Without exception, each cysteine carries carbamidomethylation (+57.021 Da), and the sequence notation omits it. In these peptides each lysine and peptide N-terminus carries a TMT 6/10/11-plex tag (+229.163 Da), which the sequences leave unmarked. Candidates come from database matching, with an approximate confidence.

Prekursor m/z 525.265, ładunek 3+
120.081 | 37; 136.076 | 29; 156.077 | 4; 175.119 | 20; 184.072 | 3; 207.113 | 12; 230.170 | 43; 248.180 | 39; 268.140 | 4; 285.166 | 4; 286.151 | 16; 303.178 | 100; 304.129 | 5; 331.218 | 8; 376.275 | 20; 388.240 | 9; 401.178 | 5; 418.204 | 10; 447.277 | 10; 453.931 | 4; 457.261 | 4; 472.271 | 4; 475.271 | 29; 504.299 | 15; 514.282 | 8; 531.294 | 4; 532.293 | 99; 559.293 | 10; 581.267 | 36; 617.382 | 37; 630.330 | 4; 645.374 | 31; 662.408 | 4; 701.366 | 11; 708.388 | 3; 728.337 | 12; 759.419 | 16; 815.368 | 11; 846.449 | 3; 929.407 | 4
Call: TGSGLNSFYDQR
Assignment confidence: very high, 99%
Alternative assignments: none
PTMs: only the fixed ones; Monoisotopic mass: 1572.7735 Da; Intensity explained: 82%; Cleavages seen: 11 of 11; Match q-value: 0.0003; Residues whose order the peaks leave open: none
What each peak is:
120.081 | 37 (imm(F)); 136.076 | 29 (imm(Y)); 156.077 | 4 (unknown); 175.119 | 20 (y1); 184.072 | 3 (unknown); 207.113 | 12 (unknown); 230.170 | 43 (tag ion); 248.180 | 39 (unknown); 268.140 | 4 (unknown); 285.166 | 4 (y2-H2O); 286.151 | 16 (y2-NH3); 303.178 | 100 (y2); 304.129 | 5 (unknown); 331.218 | 8 (b1); 376.275 | 20 (unknown); 388.240 | 9 (b2); 401.178 | 5 (y3-NH3); 418.204 | 10 (y3); 447.277 | 10 (a3); 453.931 | 4 (unknown); 457.261 | 4 (b3-H2O); 472.271 | 4 (unknown); 475.271 | 29 (b3); 504.299 | 15 (a4); 514.282 | 8 (b4-H2O); 531.294 | 4 (unknown); 532.293 | 99 (b4); 559.293 | 10 (unknown); 581.267 | 36 (y4); 617.382 | 37 (a5); 630.330 | 4 (unknown); 645.374 | 31 (b5); 662.408 | 4 (unknown); 701.366 | 11 (unknown); 708.388 | 3 (unknown); 728.337 | 12 (y5); 759.419 | 16 (b6); 815.368 | 11 (y6); 846.449 | 3 (b7); 929.407 | 4 (y7)

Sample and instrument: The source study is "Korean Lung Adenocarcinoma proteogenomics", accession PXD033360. Species sampled: Homo sapiens. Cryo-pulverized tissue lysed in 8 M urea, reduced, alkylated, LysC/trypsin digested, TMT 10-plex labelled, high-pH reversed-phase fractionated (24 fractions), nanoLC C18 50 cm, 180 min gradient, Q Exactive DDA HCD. Experimental condition: material: lung tissue; clinical group: never-smoker lung adenocarcinoma without EGFR or ALK alteration; extract: tryptic peptides, high-pH reversed-phase fraction, global proteome; fraction: 12. Proteins were subjected to digestion with trypsin. Instrument used: Q Exactive. Fragmentation used: HCD.